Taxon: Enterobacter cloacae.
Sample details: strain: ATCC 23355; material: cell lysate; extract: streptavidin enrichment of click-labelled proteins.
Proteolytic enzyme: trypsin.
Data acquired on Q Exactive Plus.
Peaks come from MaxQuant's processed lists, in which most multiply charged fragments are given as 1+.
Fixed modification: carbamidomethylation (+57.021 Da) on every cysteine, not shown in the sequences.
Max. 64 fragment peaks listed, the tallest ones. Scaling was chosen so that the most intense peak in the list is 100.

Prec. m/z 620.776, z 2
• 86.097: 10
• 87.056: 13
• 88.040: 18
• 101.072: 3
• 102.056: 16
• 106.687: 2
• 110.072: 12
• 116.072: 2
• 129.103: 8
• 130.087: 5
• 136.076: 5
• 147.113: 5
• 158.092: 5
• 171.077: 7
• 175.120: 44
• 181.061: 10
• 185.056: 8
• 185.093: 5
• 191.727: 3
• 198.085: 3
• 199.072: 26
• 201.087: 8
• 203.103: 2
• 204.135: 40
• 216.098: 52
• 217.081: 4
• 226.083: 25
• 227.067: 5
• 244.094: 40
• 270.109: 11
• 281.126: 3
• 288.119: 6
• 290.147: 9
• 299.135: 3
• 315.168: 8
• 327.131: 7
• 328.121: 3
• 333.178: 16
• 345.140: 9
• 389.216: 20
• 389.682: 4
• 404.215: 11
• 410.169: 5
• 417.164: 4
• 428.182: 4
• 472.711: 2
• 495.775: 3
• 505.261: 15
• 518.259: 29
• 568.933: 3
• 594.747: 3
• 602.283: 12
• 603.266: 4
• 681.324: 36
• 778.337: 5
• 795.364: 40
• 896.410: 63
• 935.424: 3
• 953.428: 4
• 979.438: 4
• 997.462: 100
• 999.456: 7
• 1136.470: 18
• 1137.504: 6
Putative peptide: NETTNYEVDR
Confidence in the match: near certain, 99%
Modifications: none; Molecular formula: C50H77N15O22; Matched intensity: 64%
Fragment ions:
- 997.462: y8
- 896.410: y7
- 216.098: a2
- 175.120: y1
- 244.094: b2
- 795.364: y6
- 681.324: y5
- 518.259: y4
- 226.083: b2-18
- 389.216: y3
- 88.040: immonium D
- 102.056: immonium E
- 87.056: a1
- 290.147: y2
- 345.140: b3
- 327.131: b3-18
- 778.337: y6-17
- 136.076: immonium Y
- 158.092: y1-17
- 227.067: b2-17
- 185.093: internal TT-18
- 428.182: b4-18
- 203.103: internal TT